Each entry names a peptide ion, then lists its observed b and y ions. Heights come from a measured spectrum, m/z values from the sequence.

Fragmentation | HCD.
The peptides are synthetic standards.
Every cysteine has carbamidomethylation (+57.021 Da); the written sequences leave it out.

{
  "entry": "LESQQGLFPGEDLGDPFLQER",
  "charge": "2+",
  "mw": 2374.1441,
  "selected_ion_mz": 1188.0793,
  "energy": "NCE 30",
  "mz": [175.119, 243.134, 304.162, 330.166, 432.220, 458.225, 545.304, 586.283, 643.305, 692.373, 736.854, 756.389, 789.425, 810.389, 903.457, 904.452, 959.471, 961.474, 1074.558, 1189.585, 1301.601, 1318.627, 1375.649, 1472.702, 1619.770, 1732.854, 1789.875],
  "intensity": [50, 100, 70, 30, 120, 40, 70, 70, 120, 10, 60, 130, 1000, 60, 150, 90, 10, 110, 120, 90, 10, 30, 80, 980, 220, 20, 60],
  "ann": ["y1", "b2", "y2", "b3", "y3", "b4", "y4", "b5", "b6", "y5", "y13^2", "b7", "y6", "y14^2", "b8", "y7", "y17^2", "y8", "y9", "y10", "b12", "y11", "y12", "y13", "y14", "y15", "y16"]
}

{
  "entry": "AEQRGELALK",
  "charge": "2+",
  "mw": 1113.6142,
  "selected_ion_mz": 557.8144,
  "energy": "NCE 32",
  "mz": [147.113, 201.087, 260.197, 331.234, 336.159, 392.701, 428.220, 444.318, 457.775, 485.247, 522.296, 630.382, 671.311, 784.395, 855.432, 914.542, 968.516],
  "intensity": [540, 30, 240, 90, 20, 70, 70, 60, 290, 20, 10, 30, 230, 280, 1000, 20, 540],
  "ann": ["y1", "b2", "y2", "y3", "b6^2", "b7^2", "b8^2", "y4", "y8^2", "b4", "y9^2", "y6", "b6", "b7", "b8", "y8", "b9"]
}

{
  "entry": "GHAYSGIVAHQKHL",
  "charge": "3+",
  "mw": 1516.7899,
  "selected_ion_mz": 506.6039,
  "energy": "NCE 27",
  "mz": [132.102, 195.088, 266.125, 269.161, 331.690, 343.666, 367.209, 393.201, 397.256, 416.743, 429.188, 497.249, 501.796, 516.220, 525.314, 545.312, 561.278, 573.242, 625.325, 626.844, 662.373, 686.326, 693.855, 733.410, 785.394, 832.479, 856.431, 1002.584, 1089.616],
  "intensity": [40, 760, 240, 260, 100, 20, 100, 50, 40, 100, 40, 40, 60, 20, 70, 160, 50, 110, 140, 290, 1000, 260, 20, 170, 70, 90, 60, 10, 30],
  "ann": ["y1", "b2", "b3", "y2", "y5^2", "b7^2", "y6^2", "b8^2", "y3", "y7^2", "b4", "b10^2", "y9^2", "b5", "y4", "y10^2", "b11^2", "b6", "b12^2", "y11^2", "y5", "b7", "b13^2", "y6", "b8", "y7", "b9", "y9", "y10"]
}

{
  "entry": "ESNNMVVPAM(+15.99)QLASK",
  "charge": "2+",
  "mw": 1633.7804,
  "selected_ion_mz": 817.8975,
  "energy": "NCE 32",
  "mz": [147.113, 217.082, 234.145, 305.182, 331.125, 418.266, 431.229, 445.168, 480.763, 530.297, 546.325, 576.208, 675.277, 693.360, 764.397, 774.345, 861.450, 960.518, 1059.587, 1190.627, 1304.670],
  "intensity": [20, 20, 60, 60, 30, 50, 20, 100, 20, 10, 50, 190, 80, 40, 30, 30, 1000, 450, 220, 50, 10],
  "ann": ["y1", "b2", "y2", "y3", "b3", "y4", "y8^2", "b4", "y9^2", "y10^2", "y5", "b5", "b6", "y6", "y7", "b7", "y8", "y9", "y10", "y11", "y12"]
}

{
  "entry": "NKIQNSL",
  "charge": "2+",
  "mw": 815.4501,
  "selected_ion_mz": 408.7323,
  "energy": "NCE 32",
  "mz": [132.102, 219.134, 243.145, 333.177, 356.229, 484.288, 598.331, 685.363],
  "intensity": [1000, 970, 660, 160, 780, 420, 370, 310],
  "ann": ["y1", "y2", "b2", "y3", "b3", "b4", "b5", "b6"]
}

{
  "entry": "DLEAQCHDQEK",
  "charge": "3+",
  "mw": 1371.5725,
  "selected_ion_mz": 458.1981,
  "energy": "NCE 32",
  "mz": [147.113, 229.118, 276.155, 328.654, 358.161, 404.214, 408.669, 472.698, 508.217, 519.241, 572.738, 656.300, 816.331, 944.389, 1015.426],
  "intensity": [418, 545, 127, 91, 73, 218, 345, 182, 1000, 436, 945, 545, 854, 127, 36],
  "ann": ["y1", "b2", "y2", "y5^2", "b3", "y3", "y6^2", "y7^2", "y8^2", "y4", "y9^2", "y5", "y6", "y7", "y8"]
}

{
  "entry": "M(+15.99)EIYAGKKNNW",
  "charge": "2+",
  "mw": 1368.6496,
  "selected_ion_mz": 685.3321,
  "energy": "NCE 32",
  "mz": [205.097, 277.085, 319.140, 390.169, 409.219, 433.183, 490.751, 526.266, 547.293, 553.233, 561.278, 583.287, 611.814, 624.270, 689.373, 746.394, 817.432, 937.481, 980.495, 1051.524, 1093.579, 1222.621],
  "intensity": [50, 910, 60, 1000, 20, 30, 170, 40, 170, 70, 250, 100, 40, 40, 100, 400, 460, 30, 780, 20, 210, 20],
  "ann": ["y1", "b2", "y2", "b3", "y7^2", "y3", "y8^2", "b9^2", "y9^2", "b4", "y4", "b10^2", "y10^2", "b5", "y5", "y6", "y7", "b8", "y8", "b9", "y9", "y10"]
}

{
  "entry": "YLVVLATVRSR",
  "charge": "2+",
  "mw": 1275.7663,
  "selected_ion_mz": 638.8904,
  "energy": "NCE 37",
  "mz": [175.119, 262.151, 277.155, 345.206, 376.223, 401.748, 418.252, 451.283, 475.292, 500.817, 517.320, 557.359, 588.376, 618.368, 689.405, 760.460, 802.489, 859.529, 901.558, 1000.626, 1015.630, 1102.662],
  "intensity": [100, 60, 1000, 20, 400, 70, 20, 130, 70, 280, 30, 140, 10, 90, 220, 50, 240, 40, 190, 120, 20, 10],
  "ann": ["y1", "y2", "b2", "y6^2", "b3", "y7^2", "y3", "y8^2", "b4", "y9^2", "y4", "y10^2", "b5", "y5", "y6", "b7", "y7", "b8", "y8", "y9", "b9", "b10"]
}

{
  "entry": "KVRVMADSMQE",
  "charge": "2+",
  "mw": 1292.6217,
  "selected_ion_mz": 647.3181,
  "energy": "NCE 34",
  "mz": [148.060, 228.171, 276.119, 343.213, 384.272, 400.726, 407.159, 444.242, 483.340, 509.762, 573.792, 614.381, 685.418, 800.445, 887.477, 1018.517, 1066.466, 1146.576, 1165.534],
  "intensity": [639, 33, 558, 33, 180, 213, 66, 754, 82, 377, 295, 229, 246, 1000, 836, 869, 49, 115, 66],
  "ann": ["y1", "b2", "y2", "b6^2", "b3", "b7^2", "y3", "b8^2", "b4", "b9^2", "b10^2", "b5", "b6", "b7", "b8", "b9", "y9", "b10", "y10"]
}

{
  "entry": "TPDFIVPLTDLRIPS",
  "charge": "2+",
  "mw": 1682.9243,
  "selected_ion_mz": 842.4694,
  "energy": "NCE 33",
  "mz": [199.108, 203.103, 314.135, 461.203, 472.288, 506.295, 574.287, 585.372, 673.356, 700.399, 801.446, 914.531, 1011.583, 1110.652, 1223.736, 1370.804, 1485.831],
  "intensity": [60, 50, 250, 400, 20, 30, 270, 350, 80, 20, 30, 30, 1000, 310, 110, 40, 30],
  "ann": ["b2", "y2", "b3", "b4", "y4", "y9^2", "b5", "y5", "b6", "y6", "y7", "y8", "y9", "y10", "y11", "y12", "y13"]
}